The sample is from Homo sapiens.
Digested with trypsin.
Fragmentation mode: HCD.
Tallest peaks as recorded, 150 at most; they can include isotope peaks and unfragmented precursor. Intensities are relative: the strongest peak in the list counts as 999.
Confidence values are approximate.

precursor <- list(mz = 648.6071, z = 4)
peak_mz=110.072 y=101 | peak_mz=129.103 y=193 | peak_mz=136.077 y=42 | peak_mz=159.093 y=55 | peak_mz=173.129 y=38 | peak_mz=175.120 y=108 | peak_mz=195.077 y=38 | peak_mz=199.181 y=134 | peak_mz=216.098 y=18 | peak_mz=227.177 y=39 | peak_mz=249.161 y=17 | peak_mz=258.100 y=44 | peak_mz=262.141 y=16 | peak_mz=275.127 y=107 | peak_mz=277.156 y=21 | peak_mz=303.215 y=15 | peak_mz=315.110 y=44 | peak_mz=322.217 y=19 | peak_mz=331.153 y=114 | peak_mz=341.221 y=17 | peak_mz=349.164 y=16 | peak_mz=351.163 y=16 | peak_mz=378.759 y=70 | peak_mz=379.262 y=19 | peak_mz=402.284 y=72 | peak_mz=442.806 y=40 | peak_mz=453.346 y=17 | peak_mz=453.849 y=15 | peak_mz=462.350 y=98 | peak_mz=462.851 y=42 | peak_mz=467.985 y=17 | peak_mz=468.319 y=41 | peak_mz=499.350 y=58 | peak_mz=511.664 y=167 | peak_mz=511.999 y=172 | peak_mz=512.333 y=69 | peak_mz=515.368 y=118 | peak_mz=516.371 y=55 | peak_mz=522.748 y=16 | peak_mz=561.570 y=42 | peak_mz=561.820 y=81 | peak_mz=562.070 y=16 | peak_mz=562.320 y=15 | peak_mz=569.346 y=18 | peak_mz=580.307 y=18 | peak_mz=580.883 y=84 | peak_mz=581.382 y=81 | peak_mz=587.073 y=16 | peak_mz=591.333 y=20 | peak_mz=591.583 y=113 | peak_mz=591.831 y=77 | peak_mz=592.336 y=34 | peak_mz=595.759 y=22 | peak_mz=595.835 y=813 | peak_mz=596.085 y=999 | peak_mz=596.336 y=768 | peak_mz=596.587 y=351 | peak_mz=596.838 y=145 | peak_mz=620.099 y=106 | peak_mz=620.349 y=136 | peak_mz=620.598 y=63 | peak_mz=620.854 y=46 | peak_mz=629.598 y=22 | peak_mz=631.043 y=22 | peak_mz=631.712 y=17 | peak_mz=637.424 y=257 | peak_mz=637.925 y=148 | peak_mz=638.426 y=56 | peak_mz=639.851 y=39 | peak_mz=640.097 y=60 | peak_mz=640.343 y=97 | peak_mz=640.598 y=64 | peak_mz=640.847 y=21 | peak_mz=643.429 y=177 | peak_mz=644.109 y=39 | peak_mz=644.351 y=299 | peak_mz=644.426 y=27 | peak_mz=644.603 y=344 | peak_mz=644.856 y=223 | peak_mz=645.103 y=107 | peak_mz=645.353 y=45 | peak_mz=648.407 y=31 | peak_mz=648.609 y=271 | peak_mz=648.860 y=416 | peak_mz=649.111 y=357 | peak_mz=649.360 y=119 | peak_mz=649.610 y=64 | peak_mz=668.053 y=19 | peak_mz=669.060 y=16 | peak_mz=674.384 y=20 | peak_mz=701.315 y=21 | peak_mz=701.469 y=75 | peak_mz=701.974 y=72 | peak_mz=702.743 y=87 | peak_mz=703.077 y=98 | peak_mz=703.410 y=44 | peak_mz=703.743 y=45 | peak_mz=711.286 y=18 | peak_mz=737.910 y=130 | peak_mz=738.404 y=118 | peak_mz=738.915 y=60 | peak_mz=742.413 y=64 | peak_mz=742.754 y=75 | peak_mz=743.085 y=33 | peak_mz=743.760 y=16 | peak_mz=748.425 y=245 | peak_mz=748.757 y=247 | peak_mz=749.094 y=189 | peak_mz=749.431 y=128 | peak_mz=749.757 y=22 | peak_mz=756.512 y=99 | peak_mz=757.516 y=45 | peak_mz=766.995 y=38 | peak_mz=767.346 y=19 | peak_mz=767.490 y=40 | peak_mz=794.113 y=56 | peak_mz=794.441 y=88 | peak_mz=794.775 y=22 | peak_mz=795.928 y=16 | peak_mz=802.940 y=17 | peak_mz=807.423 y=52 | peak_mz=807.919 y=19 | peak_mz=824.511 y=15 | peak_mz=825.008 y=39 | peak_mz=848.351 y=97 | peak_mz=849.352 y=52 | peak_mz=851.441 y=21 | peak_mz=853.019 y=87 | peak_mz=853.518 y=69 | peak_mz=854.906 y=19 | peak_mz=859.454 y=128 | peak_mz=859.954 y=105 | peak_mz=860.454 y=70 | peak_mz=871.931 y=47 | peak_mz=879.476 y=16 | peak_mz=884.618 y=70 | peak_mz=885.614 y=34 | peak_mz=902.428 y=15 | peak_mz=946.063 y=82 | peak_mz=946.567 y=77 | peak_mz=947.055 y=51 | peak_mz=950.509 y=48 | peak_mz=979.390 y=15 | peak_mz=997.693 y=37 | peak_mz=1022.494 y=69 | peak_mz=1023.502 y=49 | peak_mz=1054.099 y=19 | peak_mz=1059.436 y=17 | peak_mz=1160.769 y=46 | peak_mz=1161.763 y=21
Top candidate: NPHHSQWGDMKLYLKLQIVKR (confidence 99%)
Modified residues: none; Molecular formula: C118H187N35O29S; Theoretical neutral mass: 2590.3955 Da; Explained intensity: 75%; Stretches of unproven order: S5-Q6
Interpreted peaks: imm. H = 110.072 | imm. Y = 136.077 | imm. W = 159.093 | y1 = 175.120 | b2-NH3 = 195.077 | y2 = 303.215 | y5++ = 322.217 | b3-H2O = 331.153 | internal QIV = 341.221 | b3 = 349.164 | b6++ = 351.163 | y6++ = 378.759 | y6++ M+1 = 379.262 | y3 = 402.284 | y7++ = 442.806 | y11+++ = 467.985 | y8++ = 499.350 | y12+++ = 511.664 | y12+++ M+1 = 511.999 | y12+++ M+2 = 512.333 | y4 = 515.368 | y4 M+1 = 516.371 | y18++++ = 561.570 | y18++++ M+1 = 561.820 | y18++++ M+2 = 562.070 | y18++++ M+3 = 562.320 | y9++ = 580.883 | y9++ M+1 = 581.382 | y19++++ = 595.835 | y19++++ M+1 = 596.085 | y19++++ M+2 = 596.336 | y19++++ M+3 = 596.587 | y20++++ = 620.099 | y20++++ M+1 = 620.349 | y20++++ M+2 = 620.598 | y20++++ M+3 = 620.854 | y15+++ = 631.043 | y10++ = 637.424 | y10++ M+1 = 637.925 | y10++ M+2 = 638.426 | y5 = 643.429 | precursor-H2O++++ = 644.109 | precursor-NH3++++ = 644.351 | precursor-NH3++++ M+1 = 644.603 | precursor-NH3++++ M+2 = 644.856 | precursor-NH3++++ M+3 = 645.103 | precursor++++ = 648.609 | precursor++++ M+1 = 648.860 | precursor++++ M+2 = 649.111 | precursor++++ M+3 = 649.360 | b6 = 701.315 | y11++ = 701.469 | y11++ M+1 = 701.974 | y17+++ = 702.743 | y17+++ M+1 = 703.077 | y17+++ M+2 = 703.410 | y17+++ M+3 = 703.743 | y18+++ = 748.425 | y18+++ M+1 = 748.757 | y18+++ M+2 = 749.094 | y18+++ M+3 = 749.431 | y6 = 756.512 | y6 M+1 = 757.516 | y12++ = 766.995 | y12++ M+1 = 767.490 | y19+++ = 794.113 | y19+++ M+1 = 794.441 | y19+++ M+2 = 794.775 | y13++ = 824.511 | y14++ = 853.019 | y14++ M+1 = 853.518 | y7 = 884.618 | y7 M+1 = 885.614 | y15++ = 946.063 | y15++ M+1 = 946.567 | y8 = 997.693 | b9 = 1059.436 | y9 = 1160.769 | y9 M+1 = 1161.763